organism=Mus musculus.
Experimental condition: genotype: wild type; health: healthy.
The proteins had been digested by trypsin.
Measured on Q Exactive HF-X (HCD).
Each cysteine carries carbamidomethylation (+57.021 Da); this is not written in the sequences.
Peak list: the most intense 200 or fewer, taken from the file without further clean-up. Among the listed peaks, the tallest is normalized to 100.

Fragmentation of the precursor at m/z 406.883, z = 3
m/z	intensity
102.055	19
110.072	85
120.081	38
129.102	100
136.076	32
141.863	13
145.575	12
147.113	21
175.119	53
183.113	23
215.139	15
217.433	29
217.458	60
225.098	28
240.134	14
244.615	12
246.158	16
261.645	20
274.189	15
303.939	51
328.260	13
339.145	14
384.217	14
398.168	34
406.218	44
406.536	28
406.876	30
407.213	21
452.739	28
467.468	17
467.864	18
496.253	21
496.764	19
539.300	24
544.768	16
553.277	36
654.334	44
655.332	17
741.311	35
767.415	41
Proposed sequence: LNSHLDQHVR
Match confidence: 99%
Modified residues: none; Elemental formula: C51H83N19O16; Theoretical neutral mass: 1217.6265 Da; Share of listed intensity explained: 35%; Protein: Zinc finger and SCAN domain-containing protein 26 (Zscan26, Q5RJ54); Location: 421-430; Species: Mus musculus; Neutral mass: 1217.627 Da; Order not fixed by the main ion series: Q7-H8
Peaks accounted for:
* 110.072 = immonium H
* 175.119 = y1+
* 261.645 = y4-NH3++
* 274.189 = y2+
* 384.217 = y6++
* 452.739 = y7++
* 496.253 = y8++
* 539.300 = y4+
* 544.768 = y9-NH3++
* 553.277 = y9++
* 654.334 = y5+
* 655.332 = y5+ 13C
* 767.415 = y6+